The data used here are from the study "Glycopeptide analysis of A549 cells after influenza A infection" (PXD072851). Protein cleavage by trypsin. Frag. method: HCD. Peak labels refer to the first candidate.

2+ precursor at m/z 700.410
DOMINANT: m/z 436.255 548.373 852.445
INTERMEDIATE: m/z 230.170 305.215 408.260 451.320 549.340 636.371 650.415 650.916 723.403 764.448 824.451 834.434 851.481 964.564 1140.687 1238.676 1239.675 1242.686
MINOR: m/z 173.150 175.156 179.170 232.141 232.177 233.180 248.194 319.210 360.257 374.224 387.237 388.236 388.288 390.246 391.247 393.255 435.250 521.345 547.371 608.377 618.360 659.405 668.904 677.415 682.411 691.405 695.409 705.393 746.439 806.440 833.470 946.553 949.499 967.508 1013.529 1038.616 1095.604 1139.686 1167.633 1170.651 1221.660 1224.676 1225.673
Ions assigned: 305.215 -> cleaved tag; 408.260 -> a1; 436.255 -> b1; 451.320 -> y1; 521.345 -> a2; 548.373 -> y2; 549.340 -> b2; 608.377 -> a3; 618.360 -> b3-H2O; 636.371 -> b3; 659.405 -> y3-H2O; 677.415 -> y3; 691.405 -> precursor-H2O^2; 695.409 -> a4; 705.393 -> b4-H2O; 723.403 -> b4; 746.439 -> y4-H2O; 764.448 -> y4; 824.451 -> a5; 833.470 -> y5-H2O; 834.434 -> b5-H2O; 851.481 -> y5; 852.445 -> b5; 946.553 -> y6-H2O; 949.499 -> b6; 964.564 -> y6
Leading candidate: [+304.2071]-MLSSEPK[+304.2071]
Confidence in the match: high, 99%
Calculated monoisotopic mass: 1398.8038 Da; Bonds covered: 6 of 6; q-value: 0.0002; Source protein: tRNA (adenine(58)-N(1))-methyltransferase non-catalytic subunit TRM6 (TRMT6, Q9UJA5); Species: Homo sapiens; Precursor neutral mass: 1398.805 Da; Order not shown by the fragments: none